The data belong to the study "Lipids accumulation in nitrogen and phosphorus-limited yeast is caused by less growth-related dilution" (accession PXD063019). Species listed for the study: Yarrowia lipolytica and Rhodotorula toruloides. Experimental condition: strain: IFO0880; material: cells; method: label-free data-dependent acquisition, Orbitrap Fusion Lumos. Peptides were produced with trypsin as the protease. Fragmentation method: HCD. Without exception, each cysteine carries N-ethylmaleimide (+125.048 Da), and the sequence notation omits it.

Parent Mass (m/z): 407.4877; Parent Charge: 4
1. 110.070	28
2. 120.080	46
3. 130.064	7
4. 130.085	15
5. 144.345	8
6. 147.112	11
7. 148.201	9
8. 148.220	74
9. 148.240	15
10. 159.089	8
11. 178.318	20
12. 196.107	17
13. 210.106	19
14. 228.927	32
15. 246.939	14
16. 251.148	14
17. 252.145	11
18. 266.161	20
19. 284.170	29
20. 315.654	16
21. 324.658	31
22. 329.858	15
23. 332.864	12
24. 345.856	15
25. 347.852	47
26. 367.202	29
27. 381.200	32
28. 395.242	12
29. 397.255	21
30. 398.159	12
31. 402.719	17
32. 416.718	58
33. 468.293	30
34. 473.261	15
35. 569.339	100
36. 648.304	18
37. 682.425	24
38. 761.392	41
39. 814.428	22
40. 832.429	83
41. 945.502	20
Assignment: PSPHASALALLTALHK (high)
PTMs: none
Formula: C74H123N21O20
Calculated mass: 1625.9253 Da
Explained intensity: 60%
Bond coverage: 10 of 15
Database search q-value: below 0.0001
Measured neutral mass: 1625.922 Da
Order not fixed by the main ion series: P1-H4, A5-A7
Marked peaks: 110.070 -> H immonium, 130.085 -> y1-NH3, 147.112 -> y1, 210.106 -> b4++, 251.148 -> internal LH, 266.161 -> y2-H2O, 284.170 -> y2, 315.654 -> b7-H2O++, 324.658 -> b7++, 381.200 -> b8++, 397.255 -> y3, 416.718 -> b9++, 468.293 -> y4, 473.261 -> b10++, 569.339 -> y5, 648.304 -> b7, 682.425 -> y6, 761.392 -> b8, 814.428 -> b9-H2O, 832.429 -> b9, 945.502 -> b10